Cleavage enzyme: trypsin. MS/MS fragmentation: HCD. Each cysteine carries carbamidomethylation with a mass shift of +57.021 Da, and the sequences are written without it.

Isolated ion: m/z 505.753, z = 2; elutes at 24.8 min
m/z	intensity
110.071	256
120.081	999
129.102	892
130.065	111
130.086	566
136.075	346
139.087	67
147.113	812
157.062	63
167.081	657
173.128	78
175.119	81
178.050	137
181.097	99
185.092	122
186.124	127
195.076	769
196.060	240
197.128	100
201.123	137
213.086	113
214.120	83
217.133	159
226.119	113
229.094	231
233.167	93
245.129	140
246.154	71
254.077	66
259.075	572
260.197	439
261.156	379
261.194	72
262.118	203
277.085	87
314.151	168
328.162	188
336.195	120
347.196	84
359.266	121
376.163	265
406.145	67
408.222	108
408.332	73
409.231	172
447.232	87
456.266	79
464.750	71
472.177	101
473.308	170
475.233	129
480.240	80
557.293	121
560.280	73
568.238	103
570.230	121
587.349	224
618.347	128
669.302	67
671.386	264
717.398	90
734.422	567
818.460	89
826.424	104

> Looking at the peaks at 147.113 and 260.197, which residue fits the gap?
The gap comes to 113.084. The residue that fits is leucine or isoleucine (L/I), residue mass 113.084.

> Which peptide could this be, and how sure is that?
EM[+15.9949]FNNVLK [99%]

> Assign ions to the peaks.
{"120.081": "immonium F", "129.102": "y1-H2O", "130.086": "y1-NH3", "147.113": "y1", "213.086": "b2-CH4SO", "259.075": "b2-H2O", "260.197": "y2", "277.085": "b2", "328.162": "internal NNV", "359.266": "y3", "376.163": "internal FNN", "406.145": "b3-H2O", "473.308": "y4", "475.233": "internal FNNV", "587.349": "y5", "717.398": "y6-NH3", "734.422": "y6"}

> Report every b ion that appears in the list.
b2.

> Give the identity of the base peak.
What appears at m/z 120.081 is immonium F, namely the immonium ion of phenylalanine.